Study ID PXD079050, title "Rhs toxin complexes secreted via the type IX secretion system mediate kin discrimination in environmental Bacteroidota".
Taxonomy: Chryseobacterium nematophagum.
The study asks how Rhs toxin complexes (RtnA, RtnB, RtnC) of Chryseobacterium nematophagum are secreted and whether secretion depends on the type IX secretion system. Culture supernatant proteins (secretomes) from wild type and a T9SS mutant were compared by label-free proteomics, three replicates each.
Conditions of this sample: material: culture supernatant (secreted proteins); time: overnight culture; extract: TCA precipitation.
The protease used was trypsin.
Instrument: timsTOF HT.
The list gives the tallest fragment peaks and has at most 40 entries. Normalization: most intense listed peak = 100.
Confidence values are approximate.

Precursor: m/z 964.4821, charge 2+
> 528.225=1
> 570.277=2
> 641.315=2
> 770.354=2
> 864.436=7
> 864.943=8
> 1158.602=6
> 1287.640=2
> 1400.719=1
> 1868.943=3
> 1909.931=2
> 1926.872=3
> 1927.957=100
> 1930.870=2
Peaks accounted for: 1158.602: y10, 1287.640: y11 +E, 1400.719: y12 +L, 864.436: y15(2+) +PET, 528.225: b5, 641.315: b6 +L, 770.354: b7 +E, 1927.957: precursor, 864.943: y15(2+) M+1
Peptide call: AEPETLEPAQEEKTVEK
Certainty: probable, 90%
Alternatives: none
Mods: none
Precursor error: +3.9 ppm
Intensity explained: 92%
Bonds covered: 4 of 16
Observed mass: 1926.950 Da
Residues the ladder does not order: A1-E2, P3-T5, P8-K17